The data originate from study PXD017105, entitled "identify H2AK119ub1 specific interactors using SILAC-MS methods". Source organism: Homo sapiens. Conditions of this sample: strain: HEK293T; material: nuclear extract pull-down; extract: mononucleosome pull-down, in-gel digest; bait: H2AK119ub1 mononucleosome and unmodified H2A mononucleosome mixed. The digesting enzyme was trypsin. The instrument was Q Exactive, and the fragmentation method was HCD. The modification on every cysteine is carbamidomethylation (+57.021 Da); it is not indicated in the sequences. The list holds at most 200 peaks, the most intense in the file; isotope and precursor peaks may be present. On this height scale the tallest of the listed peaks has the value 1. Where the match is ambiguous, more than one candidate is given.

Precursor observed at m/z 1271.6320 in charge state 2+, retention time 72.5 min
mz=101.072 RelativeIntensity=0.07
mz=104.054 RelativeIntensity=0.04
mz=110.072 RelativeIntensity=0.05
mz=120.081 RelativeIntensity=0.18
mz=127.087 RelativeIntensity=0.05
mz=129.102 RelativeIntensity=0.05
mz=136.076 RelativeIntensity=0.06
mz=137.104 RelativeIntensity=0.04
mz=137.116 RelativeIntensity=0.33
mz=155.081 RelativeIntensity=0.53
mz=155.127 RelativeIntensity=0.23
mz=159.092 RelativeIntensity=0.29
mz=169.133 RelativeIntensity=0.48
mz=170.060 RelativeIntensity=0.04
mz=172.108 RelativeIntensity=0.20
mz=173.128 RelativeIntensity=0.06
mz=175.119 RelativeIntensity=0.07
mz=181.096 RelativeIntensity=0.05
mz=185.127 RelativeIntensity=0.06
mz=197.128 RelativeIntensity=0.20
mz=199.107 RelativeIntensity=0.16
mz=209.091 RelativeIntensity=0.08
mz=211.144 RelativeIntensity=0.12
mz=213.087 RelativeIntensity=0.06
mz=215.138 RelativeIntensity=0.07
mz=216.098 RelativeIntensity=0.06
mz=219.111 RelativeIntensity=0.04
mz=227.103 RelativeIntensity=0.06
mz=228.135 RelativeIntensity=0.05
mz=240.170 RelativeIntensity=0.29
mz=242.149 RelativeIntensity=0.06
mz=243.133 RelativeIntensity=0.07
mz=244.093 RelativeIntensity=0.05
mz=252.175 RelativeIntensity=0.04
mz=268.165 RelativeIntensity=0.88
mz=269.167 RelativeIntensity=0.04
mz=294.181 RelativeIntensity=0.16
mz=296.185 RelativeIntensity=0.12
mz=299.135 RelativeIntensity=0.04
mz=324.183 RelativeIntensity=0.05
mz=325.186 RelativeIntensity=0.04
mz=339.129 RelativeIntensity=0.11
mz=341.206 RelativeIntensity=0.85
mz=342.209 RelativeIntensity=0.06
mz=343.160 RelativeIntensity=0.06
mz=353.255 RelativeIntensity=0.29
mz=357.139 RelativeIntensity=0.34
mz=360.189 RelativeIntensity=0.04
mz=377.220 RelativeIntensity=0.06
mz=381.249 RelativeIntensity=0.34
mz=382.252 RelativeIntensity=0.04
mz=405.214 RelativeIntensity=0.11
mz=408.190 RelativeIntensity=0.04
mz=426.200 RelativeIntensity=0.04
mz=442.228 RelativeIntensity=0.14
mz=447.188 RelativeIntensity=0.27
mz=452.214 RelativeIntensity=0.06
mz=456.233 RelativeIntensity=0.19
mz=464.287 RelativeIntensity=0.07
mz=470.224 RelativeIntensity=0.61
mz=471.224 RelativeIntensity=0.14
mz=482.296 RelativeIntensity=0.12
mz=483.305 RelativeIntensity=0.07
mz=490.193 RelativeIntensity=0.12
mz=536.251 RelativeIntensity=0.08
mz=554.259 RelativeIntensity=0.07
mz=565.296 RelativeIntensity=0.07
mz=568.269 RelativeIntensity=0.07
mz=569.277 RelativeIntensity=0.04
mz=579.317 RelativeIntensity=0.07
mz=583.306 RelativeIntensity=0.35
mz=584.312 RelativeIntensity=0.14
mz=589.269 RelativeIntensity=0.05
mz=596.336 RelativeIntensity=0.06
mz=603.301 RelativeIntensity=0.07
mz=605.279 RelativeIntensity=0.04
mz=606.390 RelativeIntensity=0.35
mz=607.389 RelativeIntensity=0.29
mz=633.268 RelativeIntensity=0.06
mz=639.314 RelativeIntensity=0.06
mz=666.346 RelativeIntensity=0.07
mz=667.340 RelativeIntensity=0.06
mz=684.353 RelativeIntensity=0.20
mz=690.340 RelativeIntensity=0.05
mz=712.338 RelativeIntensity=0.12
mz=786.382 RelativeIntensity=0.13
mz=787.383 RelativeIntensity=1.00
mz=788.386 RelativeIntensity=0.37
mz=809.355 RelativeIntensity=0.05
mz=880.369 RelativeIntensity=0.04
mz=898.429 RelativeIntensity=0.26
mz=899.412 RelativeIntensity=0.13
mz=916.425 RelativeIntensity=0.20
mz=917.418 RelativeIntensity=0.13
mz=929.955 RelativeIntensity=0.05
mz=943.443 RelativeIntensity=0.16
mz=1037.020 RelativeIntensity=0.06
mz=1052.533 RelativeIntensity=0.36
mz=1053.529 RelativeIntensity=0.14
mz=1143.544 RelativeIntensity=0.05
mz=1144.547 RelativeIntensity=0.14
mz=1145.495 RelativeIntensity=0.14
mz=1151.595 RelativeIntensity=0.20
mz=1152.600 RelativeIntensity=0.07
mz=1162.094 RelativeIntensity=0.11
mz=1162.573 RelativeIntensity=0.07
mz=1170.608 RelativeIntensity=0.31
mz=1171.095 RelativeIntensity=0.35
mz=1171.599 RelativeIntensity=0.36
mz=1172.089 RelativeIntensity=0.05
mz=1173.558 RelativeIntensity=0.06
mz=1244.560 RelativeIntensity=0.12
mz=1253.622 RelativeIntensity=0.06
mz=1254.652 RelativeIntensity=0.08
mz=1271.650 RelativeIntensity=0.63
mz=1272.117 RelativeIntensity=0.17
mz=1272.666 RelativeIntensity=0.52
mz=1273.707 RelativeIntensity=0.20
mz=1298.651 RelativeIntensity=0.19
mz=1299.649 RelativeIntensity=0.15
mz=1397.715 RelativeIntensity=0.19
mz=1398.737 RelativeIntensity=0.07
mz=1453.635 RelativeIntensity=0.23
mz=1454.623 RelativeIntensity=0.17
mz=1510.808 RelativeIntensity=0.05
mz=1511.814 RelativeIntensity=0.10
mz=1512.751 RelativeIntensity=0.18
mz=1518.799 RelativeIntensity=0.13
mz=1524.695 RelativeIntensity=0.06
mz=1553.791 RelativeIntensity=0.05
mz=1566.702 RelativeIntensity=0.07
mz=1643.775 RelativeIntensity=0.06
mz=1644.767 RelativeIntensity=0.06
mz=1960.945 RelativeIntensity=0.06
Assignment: SDPGLLTNTMDVFVK[+8.0142]EPSFDWK[+8.0142] - 0.99
PTMs: a heavy SILAC label on K15 and a heavy SILAC label on K22
Theoretical neutral mass: 2541.2432 Da
Mass error: +2.4 ppm
Cleavages seen: 18 of 21
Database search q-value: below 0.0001
Annotated peaks: Imm-M 104.054 | Imm-F 120.081 | PG-CO internal 127.087 | y1-H2O+ 137.116 | PG internal 155.081 | y1+ 155.127 | Imm-W 159.092 | LT-H2O internal 197.128 | EP-CO internal 199.107 | EP-H2O internal 209.091 | DP internal 213.087 | LT internal 215.138 | TN internal 216.098 | EP internal 227.103 | PGL internal 268.165 | PGL internal isotope 269.167 | y2-NH3+ 324.183 | b4-H2O+ 339.129 | y2+ 341.206 | y2+ isotope 342.209 | b4+ 357.139 | PGLL internal 381.249 | PGLL internal isotope 382.252 | a5+ 442.228 | TMDV internal 447.188 | b5-H2O+ 452.214 | y3+ 456.233 | b5+ 470.224 | b5+ isotope 471.224 | PGLLT internal 482.296 | b6-H2O+ 565.296 | b6+ 583.306 | b6+ isotope 584.312 | PGLLTN internal 596.336 | y4+ 603.301 | PSFDW internal 633.268 | b7-H2O+ 666.346 | b7+ 684.353 | y5+ 690.340 | y6+ 787.383 | y6+ isotope 788.386 | y7-H2O+ 898.429 | y7-NH3+ 899.412 | y7+ 916.425 | y15++ 929.955 | y17++ 1037.020 | y8+ 1052.533 | y8+ isotope 1053.529 | b11+ 1145.495 | y9+ 1151.595 | y9+ isotope 1152.600 | y20-NH3++ 1162.094 | y20++ 1170.608 | b12+ 1244.560 | y10+ 1298.651 | y10+ isotope 1299.649 | y11+ 1397.715 | y12+ 1512.751 | y13+ 1643.775 | y13+ isotope 1644.767